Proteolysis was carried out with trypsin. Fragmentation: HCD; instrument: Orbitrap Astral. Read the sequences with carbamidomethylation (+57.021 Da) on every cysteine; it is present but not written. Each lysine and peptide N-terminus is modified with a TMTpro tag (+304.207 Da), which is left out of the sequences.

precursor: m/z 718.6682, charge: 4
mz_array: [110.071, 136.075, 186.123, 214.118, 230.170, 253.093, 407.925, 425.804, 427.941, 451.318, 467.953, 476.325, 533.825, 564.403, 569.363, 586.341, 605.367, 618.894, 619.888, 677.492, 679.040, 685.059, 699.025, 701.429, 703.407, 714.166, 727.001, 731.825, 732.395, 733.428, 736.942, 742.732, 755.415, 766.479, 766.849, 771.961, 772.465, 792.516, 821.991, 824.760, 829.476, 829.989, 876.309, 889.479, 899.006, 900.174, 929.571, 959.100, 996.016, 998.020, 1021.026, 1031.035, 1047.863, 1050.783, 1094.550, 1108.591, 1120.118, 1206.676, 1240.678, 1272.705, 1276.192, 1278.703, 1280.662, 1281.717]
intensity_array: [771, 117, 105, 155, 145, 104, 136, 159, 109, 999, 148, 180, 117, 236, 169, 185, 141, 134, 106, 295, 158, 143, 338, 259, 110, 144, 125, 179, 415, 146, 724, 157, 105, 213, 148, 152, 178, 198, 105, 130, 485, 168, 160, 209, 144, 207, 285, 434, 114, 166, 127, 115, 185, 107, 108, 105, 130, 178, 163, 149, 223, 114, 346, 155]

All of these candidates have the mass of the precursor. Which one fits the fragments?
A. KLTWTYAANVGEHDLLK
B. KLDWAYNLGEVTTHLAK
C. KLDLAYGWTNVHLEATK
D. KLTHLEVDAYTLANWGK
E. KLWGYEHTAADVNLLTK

A, namely KLTWTYAANVGEHDLLK. Tally of matched b and y ions: 14 for A, 2 for B, 2 for C, 3 for D and 2 for E.

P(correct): 99%
Ion assignments:
110.07 imm. H
136.08 imm. Y
186.12 internal NV-CO
214.12 internal NV
253.09 internal HD
425.80 b2²⁺
451.32 y1
476.33 b3²⁺
564.40 y2
569.36 b4²⁺
619.89 b5²⁺
677.49 y3
701.43 b6²⁺
714.17 precursor-H2O⁴⁺
732.40 b14³⁺
736.94 b7²⁺
772.47 b8²⁺
792.52 y4
829.48 b9²⁺
899.01 b11-NH3²⁺
929.57 y5